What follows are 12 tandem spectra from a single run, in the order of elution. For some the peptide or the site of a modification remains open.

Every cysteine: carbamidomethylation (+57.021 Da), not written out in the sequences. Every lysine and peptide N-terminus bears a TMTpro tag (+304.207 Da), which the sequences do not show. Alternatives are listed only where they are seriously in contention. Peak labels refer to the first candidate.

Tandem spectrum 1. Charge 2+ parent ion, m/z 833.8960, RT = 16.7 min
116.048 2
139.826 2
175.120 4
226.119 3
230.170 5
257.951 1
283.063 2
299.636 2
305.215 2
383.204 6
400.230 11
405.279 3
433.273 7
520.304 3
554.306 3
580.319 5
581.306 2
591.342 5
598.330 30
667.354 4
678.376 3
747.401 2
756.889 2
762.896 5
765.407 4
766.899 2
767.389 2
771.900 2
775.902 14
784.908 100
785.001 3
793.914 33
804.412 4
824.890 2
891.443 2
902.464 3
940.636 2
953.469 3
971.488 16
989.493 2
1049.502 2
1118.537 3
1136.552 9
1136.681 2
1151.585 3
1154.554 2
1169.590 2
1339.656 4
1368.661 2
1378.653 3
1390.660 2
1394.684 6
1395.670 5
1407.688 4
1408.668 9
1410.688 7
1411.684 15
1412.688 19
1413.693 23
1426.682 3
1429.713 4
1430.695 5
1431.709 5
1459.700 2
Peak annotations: y1+ +R = 175.120, y3+ +PQ = 400.230, y5+ +PT = 598.330, b1+ +Q = 433.273, b2+ +S = 520.304, b3+ +A = 591.342, b4+ +S = 678.376, b5+ +S = 765.407, b6+ +H = 902.464, y3-NH3+ = 383.204, y5-H2O+ = 580.319, y5-NH3+ = 581.306, y6-H3PO4+ = 667.354, y7-H3PO4+ = 804.412, y8-H3PO4+ = 891.443, y11-H3PO4+ = 1136.552, b5-H2O+ = 747.401, b7-H3PO4+ = 971.488, b9-H3PO4+ = 1169.590, a1+ = 405.279, p-H3PO4++ = 784.908, p-H2O++ = 824.890, int PQ = 226.119, cleaved tag = 305.215
Interpretation: QSASSHS(ph)PTPQR
Match probability: 98%

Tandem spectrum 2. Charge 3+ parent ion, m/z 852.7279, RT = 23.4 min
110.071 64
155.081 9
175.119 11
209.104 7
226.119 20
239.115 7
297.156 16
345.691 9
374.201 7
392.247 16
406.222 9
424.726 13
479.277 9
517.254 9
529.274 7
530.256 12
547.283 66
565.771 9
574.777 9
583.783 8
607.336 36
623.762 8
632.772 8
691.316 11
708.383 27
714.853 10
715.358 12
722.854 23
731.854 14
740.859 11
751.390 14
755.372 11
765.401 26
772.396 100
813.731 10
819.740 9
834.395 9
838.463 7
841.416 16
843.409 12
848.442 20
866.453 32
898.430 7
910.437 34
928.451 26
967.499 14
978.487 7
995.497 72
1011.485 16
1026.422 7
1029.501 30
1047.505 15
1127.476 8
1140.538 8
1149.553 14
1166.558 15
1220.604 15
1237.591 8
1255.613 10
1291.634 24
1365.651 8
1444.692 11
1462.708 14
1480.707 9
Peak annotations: y1+ +R = 175.119, y5+ = 547.283, y7+ +PQ = 772.396, y9+ +SS(ph) = 1026.422, y10+ +T = 1127.476, y11++ +H = 632.772, b1+ +S = 392.247, b2+ +S = 479.277, b3+ +Q = 607.336, b4+ +T = 708.383, b5+ +G = 765.401, b6+ +T = 866.453, b7+ +E = 995.497, b10+ +PGA = 1220.604, b11+ +A = 1291.634, b12++ +H = 714.853, y5-H2O+ = 529.274, y5-NH3+ = 530.256, y7-NH3+ = 755.372, y8-H3PO4+ = 841.416, y9-H3PO4+ = 928.451, y10-H3PO4+ = 1029.501, y11-H3PO4+ = 1166.558, y11-H3PO4++ = 583.783, y11-H2O++ = 623.762, y12-H3PO4+ = 1237.591, y14-H3PO4+ = 1365.651, y15-H3PO4+ = 1462.708, y15-H3PO4++ = 731.854, b6-H2O+ = 848.442, b15-H3PO4++ = 843.409, a6+ = 838.463, a7+ = 967.499, p-H3PO4+++ = 819.740, int PG = 155.081, int AH = 209.104, int PQ = 226.119, int HT = 239.115, int PGAA = 297.156, immonium H = 110.071, b12++ M+1 = 715.358
Interpretation: SSQTGTEPGAAHTSS(ph)PQPSTSR via the M+1 peak
Match probability: 95%

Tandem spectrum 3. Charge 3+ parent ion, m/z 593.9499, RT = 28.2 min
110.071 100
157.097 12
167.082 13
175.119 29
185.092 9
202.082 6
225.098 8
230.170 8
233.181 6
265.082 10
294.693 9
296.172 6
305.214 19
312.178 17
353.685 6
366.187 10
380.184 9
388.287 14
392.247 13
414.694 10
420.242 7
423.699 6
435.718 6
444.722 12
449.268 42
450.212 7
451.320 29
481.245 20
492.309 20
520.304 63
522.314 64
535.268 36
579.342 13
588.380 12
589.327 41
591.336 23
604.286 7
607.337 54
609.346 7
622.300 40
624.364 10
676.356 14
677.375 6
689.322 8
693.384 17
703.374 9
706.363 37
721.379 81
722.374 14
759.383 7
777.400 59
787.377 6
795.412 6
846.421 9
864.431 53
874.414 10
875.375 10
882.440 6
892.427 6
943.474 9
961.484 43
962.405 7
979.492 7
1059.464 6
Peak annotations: y1+ +R = 175.119, y2+ +H = 312.178, y4+ +PL = 522.314, y7+ +ADS(ph) = 875.375, y8+ +S = 962.405, y9+ +P = 1059.464, b1+ +S = 392.247, b2+ +G = 449.268, b3+ +A = 520.304, b4+ +S = 607.337, b5+ +N = 721.379, y5-H3PO4+ = 591.336, y5-H3PO4++ = 296.172, y6-H3PO4+ = 706.363, y6-H3PO4++ = 353.685, y7-H3PO4+ = 777.400, y8-H3PO4+ = 864.431, y9-H3PO4+ = 961.484, y9-H3PO4++ = 481.245, b4-H2O+ = 589.327, b5-H2O+ = 703.374, a3+ = 492.309, a4+ = 579.342, a5+ = 693.384, int PS-CO = 157.097, int PS-H2O = 167.082, int PS = 185.092, int SN = 202.082, immonium H = 110.071, cleaved tag = 305.214
Interpretation: SGASNPSADS(ph)PLHR
Match probability: 99%

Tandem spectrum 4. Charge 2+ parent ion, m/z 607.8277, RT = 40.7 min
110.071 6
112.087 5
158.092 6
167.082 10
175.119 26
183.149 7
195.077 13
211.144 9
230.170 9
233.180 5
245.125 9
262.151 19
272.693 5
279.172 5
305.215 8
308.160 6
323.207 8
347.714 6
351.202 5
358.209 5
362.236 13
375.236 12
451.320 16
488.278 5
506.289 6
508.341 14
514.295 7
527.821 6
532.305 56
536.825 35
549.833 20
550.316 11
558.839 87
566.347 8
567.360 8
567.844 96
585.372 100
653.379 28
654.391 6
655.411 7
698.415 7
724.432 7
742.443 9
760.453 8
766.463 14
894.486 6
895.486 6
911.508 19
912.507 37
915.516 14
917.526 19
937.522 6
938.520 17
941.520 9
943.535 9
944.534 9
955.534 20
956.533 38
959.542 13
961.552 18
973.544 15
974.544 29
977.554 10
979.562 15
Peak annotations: y1+ +R = 175.119, y2+ +S = 262.151, y3+ +L = 375.236, y5+ +PL = 585.372, b1+ +G = 362.236, y1-NH3+ = 158.092, y2-NH3+ = 245.125, y3-NH3+ = 358.209, y5-H2O+ = 567.360, y6-H3PO4+ = 654.391, b3-H3PO4+ = 532.305, b5-H3PO4+ = 742.443, p-H3PO4++ = 558.839, immonium R-NH3 = 112.087, cleaved tag = 305.215
Interpretation: GTS(ph)PLLSR
Match probability: 98%

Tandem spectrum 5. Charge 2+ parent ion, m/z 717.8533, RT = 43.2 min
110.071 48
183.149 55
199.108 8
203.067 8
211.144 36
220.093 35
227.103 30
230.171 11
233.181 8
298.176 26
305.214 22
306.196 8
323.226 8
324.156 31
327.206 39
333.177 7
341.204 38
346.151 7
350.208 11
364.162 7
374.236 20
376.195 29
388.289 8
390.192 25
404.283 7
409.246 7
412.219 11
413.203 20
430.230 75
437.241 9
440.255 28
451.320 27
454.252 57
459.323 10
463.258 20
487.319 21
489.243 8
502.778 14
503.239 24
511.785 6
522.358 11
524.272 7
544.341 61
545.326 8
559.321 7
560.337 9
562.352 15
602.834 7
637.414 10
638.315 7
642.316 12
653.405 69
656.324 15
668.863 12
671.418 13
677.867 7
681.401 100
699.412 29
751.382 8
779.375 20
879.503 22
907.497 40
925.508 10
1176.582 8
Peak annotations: y2+ +SN = 220.093, y3+ +L = 333.177, y4+ +P = 430.230, y6+ +PE = 656.324, b3+ +S(ph)LG = 642.316, b4+ +H = 779.375, b6++ +PE = 503.239, y2-NH3+ = 203.067, y4-H2O+ = 412.219, y4-NH3+ = 413.203, y6-H2O+ = 638.315, b2-H3PO4+ = 487.319, b3-H3PO4+ = 544.341, b4-H3PO4+ = 681.401, b6-H3PO4+ = 907.497, b6-H3PO4++ = 454.252, b7-H3PO4++ = 502.778, b8-H3PO4++ = 559.321, b9-H3PO4++ = 602.834, a4+ = 751.382, p-H3PO4++ = 668.863, int PL-CO = 183.149, int PE-CO = 199.108, int PL = 211.144, int PE = 227.103, int PLS = 298.176, int PEP = 324.156, int HPE-H2O = 346.151, int HPE = 364.162, int PEPL = 437.241, int PEPLS = 524.272, immonium H = 110.071, cleaved tag = 305.214
Interpretation: S(ph)LGHPEPLSN
Match probability: 99%

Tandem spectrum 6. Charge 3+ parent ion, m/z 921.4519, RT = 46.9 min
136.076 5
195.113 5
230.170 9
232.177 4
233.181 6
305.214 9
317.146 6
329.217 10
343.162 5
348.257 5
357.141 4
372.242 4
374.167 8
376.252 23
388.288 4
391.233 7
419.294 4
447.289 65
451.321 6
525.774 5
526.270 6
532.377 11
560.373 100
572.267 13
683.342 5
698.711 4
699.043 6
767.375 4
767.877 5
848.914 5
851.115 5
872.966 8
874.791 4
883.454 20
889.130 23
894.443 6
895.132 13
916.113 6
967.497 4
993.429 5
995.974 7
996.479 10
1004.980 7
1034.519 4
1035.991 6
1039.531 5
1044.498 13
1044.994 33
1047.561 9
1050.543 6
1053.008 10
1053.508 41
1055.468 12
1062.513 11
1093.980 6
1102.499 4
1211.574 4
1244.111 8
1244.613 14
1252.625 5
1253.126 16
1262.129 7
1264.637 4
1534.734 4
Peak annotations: y3+ +PSN = 317.146, y4+ +G = 374.167, y6+ +PT = 572.267, b1+ +A = 376.252, b2+ +A = 447.289, b3+ +I = 560.373, y4-NH3+ = 357.141, y9-H3PO4+ = 894.443, y10-H3PO4+ = 1050.543, y10-H3PO4++ = 525.774, y19-H3PO4++ = 1053.008, a1+ = 348.257, a2+ = 419.294, a3+ = 532.377, int TGPS = 343.162, int PPPV = 391.233, int PPPVYE = 683.342, immonium Y = 136.076, cleaved tag = 305.214
Interpretation: AAIPPPVYEEQDRPRS(ph)PTGPSN
Match probability: 80%

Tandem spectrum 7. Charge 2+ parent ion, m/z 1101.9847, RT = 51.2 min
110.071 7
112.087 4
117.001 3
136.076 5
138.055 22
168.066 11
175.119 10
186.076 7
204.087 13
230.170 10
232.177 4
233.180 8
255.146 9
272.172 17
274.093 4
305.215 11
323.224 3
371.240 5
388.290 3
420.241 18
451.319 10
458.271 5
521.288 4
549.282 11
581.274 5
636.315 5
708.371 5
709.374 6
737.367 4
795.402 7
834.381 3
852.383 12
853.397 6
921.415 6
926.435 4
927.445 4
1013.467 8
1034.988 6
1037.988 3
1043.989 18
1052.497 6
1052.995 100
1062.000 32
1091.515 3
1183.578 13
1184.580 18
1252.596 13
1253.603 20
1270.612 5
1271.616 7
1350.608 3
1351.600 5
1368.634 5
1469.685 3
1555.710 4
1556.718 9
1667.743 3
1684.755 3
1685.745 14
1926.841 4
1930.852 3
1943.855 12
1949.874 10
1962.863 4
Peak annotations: y1+ +R = 175.119, y2+ +P = 272.172, y3+ +V = 371.240, y4+ +S = 458.271, y6+ +SY = 708.371, y7+ +S = 795.402, y8+ +M = 926.435, y9+ +S = 1013.467, y11+ +GL = 1183.578, b1+ +D = 420.241, b2+ +E = 549.282, b3+ +S = 636.315, b4+ +T = 737.367, b5+ +D = 852.383, y2-NH3+ = 255.146, y12-H3PO4+ = 1252.596, y15-H3PO4+ = 1555.710, y16-H3PO4+ = 1684.755, b5-H2O+ = 834.381, b6-H3PO4+ = 921.415, b8-H3PO4+ = 1091.515, a2+ = 521.288, p-H3PO4++ = 1052.497, immonium R-NH3 = 112.087, immonium Y = 136.076, cleaved tag = 305.215, y6+ M+1 = 709.374, y8+ M+1 = 927.445, p-H3PO4++ M+1 = 1052.995, y11+ M+1 = 1184.580, y12-H3PO4+ M+1 = 1253.603, y15-H3PO4+ M+1 = 1556.718, y16-H3PO4+ M+1 = 1685.745
Interpretation: DESTDS(ph)GLSMSSYSVPR via the M+1 peak
Match probability: 99%

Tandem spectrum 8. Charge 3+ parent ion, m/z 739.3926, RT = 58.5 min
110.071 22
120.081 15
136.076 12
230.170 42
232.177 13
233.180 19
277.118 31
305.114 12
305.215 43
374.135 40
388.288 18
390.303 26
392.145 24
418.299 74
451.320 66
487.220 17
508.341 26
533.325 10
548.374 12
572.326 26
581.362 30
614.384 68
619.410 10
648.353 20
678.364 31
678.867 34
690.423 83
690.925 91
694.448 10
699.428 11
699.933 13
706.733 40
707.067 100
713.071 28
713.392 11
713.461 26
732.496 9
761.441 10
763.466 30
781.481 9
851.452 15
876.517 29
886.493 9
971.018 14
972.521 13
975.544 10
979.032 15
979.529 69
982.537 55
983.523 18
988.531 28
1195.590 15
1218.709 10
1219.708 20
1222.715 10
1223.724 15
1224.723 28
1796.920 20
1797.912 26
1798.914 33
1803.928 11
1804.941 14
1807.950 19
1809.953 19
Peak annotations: y1+ +K = 451.320, y2+ +G = 508.341, y6+ = 886.493, y8++ +RT = 572.326, y10++ +PD = 678.364, b1+ +I = 418.299, b2+ +Y = 581.362, b3+ +L = 694.448, b4-H3PO4+ = 763.466, b6-H3PO4+ = 975.544, a1+ = 390.303, p-H3PO4+++ = 706.733, immonium F = 120.081, immonium Y = 136.076, cleaved tag = 305.215, y10++ M+1 = 678.867, p-H3PO4+++ M+1 = 707.067
Interpretation: IYLS(ph)PDRTGSSFGK
Match probability: 99%

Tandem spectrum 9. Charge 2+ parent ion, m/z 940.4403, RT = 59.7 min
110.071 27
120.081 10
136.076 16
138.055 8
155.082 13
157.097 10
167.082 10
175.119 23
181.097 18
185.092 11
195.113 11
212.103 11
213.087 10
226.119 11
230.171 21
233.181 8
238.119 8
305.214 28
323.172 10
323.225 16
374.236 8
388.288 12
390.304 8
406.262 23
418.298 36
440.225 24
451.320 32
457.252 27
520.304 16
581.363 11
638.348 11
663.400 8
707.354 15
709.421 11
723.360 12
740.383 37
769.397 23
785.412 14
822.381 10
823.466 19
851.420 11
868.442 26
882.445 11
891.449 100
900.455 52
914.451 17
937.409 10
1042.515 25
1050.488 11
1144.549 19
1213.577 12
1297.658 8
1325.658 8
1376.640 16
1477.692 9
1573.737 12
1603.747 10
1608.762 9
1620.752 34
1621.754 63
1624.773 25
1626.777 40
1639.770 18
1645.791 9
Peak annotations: y1+ +R = 175.119, y4+ +PNA = 457.252, y6+ +PW = 740.383, y7+ +Q = 868.442, y9+ +FE = 1144.549, b1+ +T = 406.262, y4-NH3+ = 440.225, y6-NH3+ = 723.360, y7-NH3+ = 851.420, y10-H3PO4+ = 1213.577, y11-H3PO4+ = 1376.640, b3-H3PO4+ = 638.348, b4-H3PO4+ = 785.412, b5-H3PO4+ = 914.451, b6-H3PO4+ = 1042.515, b8-H3PO4+ = 1325.658, p-H3PO4++ = 891.449, immonium F = 120.081, immonium Y = 136.076, cleaved tag = 305.214
Interpretation: TYS(ph)FEQPWPNAR
Match probability: 99%

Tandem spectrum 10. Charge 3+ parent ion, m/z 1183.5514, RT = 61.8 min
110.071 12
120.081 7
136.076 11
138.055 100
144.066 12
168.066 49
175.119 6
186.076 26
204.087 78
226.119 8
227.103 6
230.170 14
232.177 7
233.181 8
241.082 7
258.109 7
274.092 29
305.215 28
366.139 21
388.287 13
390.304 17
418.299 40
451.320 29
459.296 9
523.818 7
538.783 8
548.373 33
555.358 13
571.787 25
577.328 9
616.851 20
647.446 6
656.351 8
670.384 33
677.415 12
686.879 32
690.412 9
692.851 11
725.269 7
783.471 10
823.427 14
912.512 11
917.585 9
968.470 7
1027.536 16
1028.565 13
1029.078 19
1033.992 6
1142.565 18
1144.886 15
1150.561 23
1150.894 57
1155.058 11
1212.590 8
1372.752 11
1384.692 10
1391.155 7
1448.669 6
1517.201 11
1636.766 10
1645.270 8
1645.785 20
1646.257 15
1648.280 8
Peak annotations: y1+ +K = 451.320, y2+ +P = 548.373, y3+ +V = 647.446, y6+ +GGR = 917.585, y6++ = 459.296, y7++ +E = 523.818, y9++ +GE = 616.851, b1+ +I = 418.299, b2+ +H = 555.358, b3+ +D = 670.384, b4+ +L = 783.471, b5+ +E = 912.512, b6+ +D = 1027.536, b7+ +D = 1142.565, b7++ = 571.787, b9+ +LE = 1384.692, b9++ = 692.851, y11-H3PO4+ = 1372.752, y11-H3PO4++ = 686.879, y14-H3PO4++ = 823.427, a1+ = 390.304, p-H3PO4+++ = 1150.561, immonium H = 110.071, cleaved tag = 305.215, p-H3PO4+++ M+1 = 1150.894
Interpretation: IHDLEDDLEMSSDASDAS(ph)GEEGGRVPK via the M+1 peak
Match probability: 95%

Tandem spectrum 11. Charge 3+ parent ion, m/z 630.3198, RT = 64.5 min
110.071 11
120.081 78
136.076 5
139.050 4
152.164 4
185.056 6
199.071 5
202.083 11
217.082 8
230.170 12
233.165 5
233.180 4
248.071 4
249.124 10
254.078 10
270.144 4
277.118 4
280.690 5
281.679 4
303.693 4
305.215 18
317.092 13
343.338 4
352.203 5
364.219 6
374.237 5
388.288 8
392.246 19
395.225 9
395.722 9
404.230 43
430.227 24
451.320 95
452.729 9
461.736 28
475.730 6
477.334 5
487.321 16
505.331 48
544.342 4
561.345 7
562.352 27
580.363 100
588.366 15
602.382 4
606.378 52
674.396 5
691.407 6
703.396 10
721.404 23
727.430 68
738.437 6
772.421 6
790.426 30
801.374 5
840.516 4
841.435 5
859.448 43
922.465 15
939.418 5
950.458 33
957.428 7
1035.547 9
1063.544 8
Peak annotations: y1+ +K = 451.320, y2+ +E = 580.363, y3+ +F = 727.430, y3++ = 364.219, y4+ +L = 840.516, b1+ +S = 392.246, b2+ +L = 505.331, b3+ +T = 606.378, b4+ +D = 721.404, y2-H2O+ = 562.352, y2-H2O++ = 281.679, b2-H2O+ = 487.321, b3-H2O+ = 588.366, b4-H2O+ = 703.396, b5-H3PO4+ = 790.426, b6-H3PO4+ = 950.458, b7-H3PO4+ = 1063.544, a2+ = 477.334, int TD-H2O = 199.071, int TD = 217.082, int FE-CO = 249.124, int FE = 277.118, immonium F = 120.081, cleaved tag = 305.215
Interpretation: SLTDS(ph)CLFEK via the M+1 peak
Match probability: 99%

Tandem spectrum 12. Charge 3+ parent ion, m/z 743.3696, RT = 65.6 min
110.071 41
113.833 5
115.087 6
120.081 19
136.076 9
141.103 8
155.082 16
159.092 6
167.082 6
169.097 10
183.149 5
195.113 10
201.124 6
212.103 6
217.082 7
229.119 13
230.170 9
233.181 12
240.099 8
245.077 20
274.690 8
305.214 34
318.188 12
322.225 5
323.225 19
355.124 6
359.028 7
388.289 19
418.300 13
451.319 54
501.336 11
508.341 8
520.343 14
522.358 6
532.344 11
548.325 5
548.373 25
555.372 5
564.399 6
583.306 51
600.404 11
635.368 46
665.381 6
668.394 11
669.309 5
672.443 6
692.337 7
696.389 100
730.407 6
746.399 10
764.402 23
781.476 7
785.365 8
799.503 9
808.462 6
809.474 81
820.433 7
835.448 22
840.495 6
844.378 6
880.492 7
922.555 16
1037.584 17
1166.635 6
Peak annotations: y1+ +K = 451.319, b2+ +YD = 583.306, b3+ +L = 696.389, b4+ +I = 809.474, b5+ +L = 922.555, b6+ +D = 1037.584, b7+ +E = 1166.635, y2-H3PO4+ = 520.343, y3-H3PO4+ = 635.368, y3-H3PO4++ = 318.188, y4-H2O+ = 844.378, y5-H3PO4+ = 835.448, a3+ = 668.394, a4+ = 781.476, int DL-CO = 201.124, int DE-CO = 217.082, int DL = 229.119, int DE = 245.077, immonium Y = 136.076, cleaved tag = 305.214
Interpretation: YDLILDEQAEDS(ph)K via the M+1 peak
Match probability: 75%
Close rivals: YDLILDEQ(deam)AEDS(ph)K 25%
A deamidated peptide is hard to tell from a heavier isotope of the unmodified one.

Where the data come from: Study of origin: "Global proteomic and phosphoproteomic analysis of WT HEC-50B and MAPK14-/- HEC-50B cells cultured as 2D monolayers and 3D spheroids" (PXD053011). The specimen is from Homo sapiens. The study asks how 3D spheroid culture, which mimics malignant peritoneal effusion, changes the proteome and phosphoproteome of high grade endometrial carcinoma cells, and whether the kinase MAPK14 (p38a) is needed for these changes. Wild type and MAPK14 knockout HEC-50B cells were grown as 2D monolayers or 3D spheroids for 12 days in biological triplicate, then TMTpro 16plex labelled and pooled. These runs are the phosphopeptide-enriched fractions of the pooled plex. Protein cleavage by trypsin. Measured on Orbitrap Exploris 480 (HCD).